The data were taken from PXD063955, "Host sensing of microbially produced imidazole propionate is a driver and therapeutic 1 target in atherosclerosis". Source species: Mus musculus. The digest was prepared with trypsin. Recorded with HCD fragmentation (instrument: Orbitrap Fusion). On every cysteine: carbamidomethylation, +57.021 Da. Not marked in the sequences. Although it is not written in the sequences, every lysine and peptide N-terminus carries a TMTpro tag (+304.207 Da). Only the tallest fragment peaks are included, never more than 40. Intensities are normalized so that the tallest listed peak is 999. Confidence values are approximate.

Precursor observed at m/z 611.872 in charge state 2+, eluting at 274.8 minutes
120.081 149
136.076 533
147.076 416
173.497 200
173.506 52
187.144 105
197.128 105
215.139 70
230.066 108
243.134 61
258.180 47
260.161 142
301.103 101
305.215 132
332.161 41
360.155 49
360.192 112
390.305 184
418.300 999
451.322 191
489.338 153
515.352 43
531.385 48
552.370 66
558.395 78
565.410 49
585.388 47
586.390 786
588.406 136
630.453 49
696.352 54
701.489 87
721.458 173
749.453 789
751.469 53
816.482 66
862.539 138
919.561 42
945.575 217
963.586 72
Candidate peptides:
1) LPAYLTIQ (secure, 99%)
Mods: only the fixed ones | Chemical formula: C52[13C]7H96N10[15N]2O15 | Monoisotopic mass: 1221.7294 Da | Intensity explained: 73% | Backbone bonds with an ion: 7 of 7 | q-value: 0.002 | Protein: Ubiquitin carboxyl-terminal hydrolase 14 (Usp14, Q9JMA1) | Location: 320-327 | Protein's organism: Mus musculus | Peptide ends: one end was not made by the enzyme
Assignments: y1 = 147.08; y2 = 260.16; b1 = 418.30; b2 = 515.35; b3 = 586.39; b4 = 749.45; b5 = 862.54; b6 = 963.59; y2-NH3 = 243.13; b6-H2O = 945.58; a1 = 390.31; a3 = 558.40; a4 = 721.46; int. LT-CO = 187.14; int. LT-H2O = 197.13; int. LT = 215.14; int. PAY = 332.16; Y immonium = 136.08; whole tag = 305.22